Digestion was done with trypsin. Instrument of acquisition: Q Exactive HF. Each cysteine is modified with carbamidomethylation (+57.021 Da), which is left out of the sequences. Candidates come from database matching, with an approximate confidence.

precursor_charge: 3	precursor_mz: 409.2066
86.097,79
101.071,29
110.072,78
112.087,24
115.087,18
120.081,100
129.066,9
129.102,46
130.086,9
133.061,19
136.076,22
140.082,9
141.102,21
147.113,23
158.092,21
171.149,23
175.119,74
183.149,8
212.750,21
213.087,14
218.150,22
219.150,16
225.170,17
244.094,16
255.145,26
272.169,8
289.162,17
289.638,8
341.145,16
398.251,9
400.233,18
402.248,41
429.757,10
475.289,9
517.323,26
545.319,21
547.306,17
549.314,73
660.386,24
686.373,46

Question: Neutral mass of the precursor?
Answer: The value is 1224.598 Da, the product of (m/z − 1.00728) and 3.

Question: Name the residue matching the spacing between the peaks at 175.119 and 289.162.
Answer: Gap of 114.043 observed, consistent with residue mass 114.043 for asparagine (N).

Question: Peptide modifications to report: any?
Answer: Nope.

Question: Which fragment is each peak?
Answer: 86.097 imm L/I, 101.071 imm Q, 110.072 imm H, 112.087 imm R-NH3, 120.081 imm F, 141.102 a2, 158.092 y1-NH3, 175.119 y1, 213.087 internal PD, 244.094 internal DQ, 289.162 y2, 341.145 internal PDQ, 402.248 y3, 549.314 y4, 686.373 y5

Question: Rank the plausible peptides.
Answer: APDQQHFLNR
Confidence: 0.99